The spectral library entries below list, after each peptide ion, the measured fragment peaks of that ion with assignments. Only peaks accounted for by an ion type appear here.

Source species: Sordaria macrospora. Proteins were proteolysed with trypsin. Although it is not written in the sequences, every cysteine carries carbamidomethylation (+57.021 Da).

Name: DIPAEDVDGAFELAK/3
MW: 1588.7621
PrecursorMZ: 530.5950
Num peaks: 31
129.102 6 y1-H2O
130.086 5 y1-NH3
141.102 19 internal PA-CO
147.113 9 y1
169.097 21 internal PA
173.055 5 internal DG
187.108 3 internal DV-CO
201.123 100 a2
215.103 3 internal DV
218.150 10 y2
229.118 11 b2
249.124 3 internal FE-CO
277.118 10 internal FE
298.139 14 internal PAE
331.234 13 y3
390.203 6 internal FEL
405.177 3 internal GAFE
413.168 57 internal PAED
442.267 2 y4-H2O
460.276 13 y4
512.237 11 internal PAEDV
607.343 47 y5
627.265 11 internal PAEDVD
678.379 5 y6
735.402 27 y7
832.415 3 y8-H2O
850.429 24 y8
949.493 5 y9
1064.523 6 y10
1193.572 9 y11
1264.612 9 y12
Chance of being right: 0.99

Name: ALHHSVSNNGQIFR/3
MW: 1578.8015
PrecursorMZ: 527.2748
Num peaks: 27
157.133 43 a2
175.119 46 y1
185.128 8 b2
202.082 10 internal SN
225.098 8 internal HS
275.125 26 internal HH
304.177 8 b3-H2O
305.161 15 y2-NH3
322.188 90 b3
431.250 18 a4
435.271 100 y3
459.245 20 b4
546.282 51 b5
563.330 34 y4
603.323 7 y5-NH3
620.351 93 y5
627.336 22 b6-H2O
645.346 21 b6
714.364 16 b7-H2O
717.367 24 y6-NH3
732.378 11 b7
734.395 50 y6
831.412 19 y7-NH3
846.419 13 b8
848.437 17 y7
918.440 36 y8-NH3
935.464 24 y8
Chance of being right: 0.99